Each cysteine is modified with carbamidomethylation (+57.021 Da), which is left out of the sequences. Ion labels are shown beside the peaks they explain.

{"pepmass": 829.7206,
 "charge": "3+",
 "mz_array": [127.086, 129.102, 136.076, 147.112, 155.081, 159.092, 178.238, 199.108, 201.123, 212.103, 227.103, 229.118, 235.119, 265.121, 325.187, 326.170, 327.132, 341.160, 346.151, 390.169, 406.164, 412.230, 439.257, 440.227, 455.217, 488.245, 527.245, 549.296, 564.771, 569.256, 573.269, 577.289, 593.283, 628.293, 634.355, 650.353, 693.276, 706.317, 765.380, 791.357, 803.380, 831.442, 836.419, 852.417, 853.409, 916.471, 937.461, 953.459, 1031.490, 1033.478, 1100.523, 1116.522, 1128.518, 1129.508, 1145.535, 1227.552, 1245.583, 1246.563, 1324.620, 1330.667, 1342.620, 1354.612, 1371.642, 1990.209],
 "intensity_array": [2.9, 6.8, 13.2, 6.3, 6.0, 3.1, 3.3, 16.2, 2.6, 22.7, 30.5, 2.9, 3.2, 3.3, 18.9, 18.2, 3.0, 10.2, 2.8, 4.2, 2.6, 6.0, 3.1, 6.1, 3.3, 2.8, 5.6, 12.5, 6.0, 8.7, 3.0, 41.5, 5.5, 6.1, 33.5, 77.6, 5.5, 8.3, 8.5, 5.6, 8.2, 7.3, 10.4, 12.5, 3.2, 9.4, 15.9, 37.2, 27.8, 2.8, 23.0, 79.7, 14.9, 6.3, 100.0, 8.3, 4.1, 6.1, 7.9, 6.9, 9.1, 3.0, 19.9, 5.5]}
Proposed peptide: not identified
Precursor neutral mass: 2486.140 Da

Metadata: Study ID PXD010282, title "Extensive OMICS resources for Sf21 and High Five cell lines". Species in the dataset: Spodoptera frugiperda and Trichoplusia ni. Proteolysis: trypsin. The software merged each recognised isotope cluster into one peak at charge 1.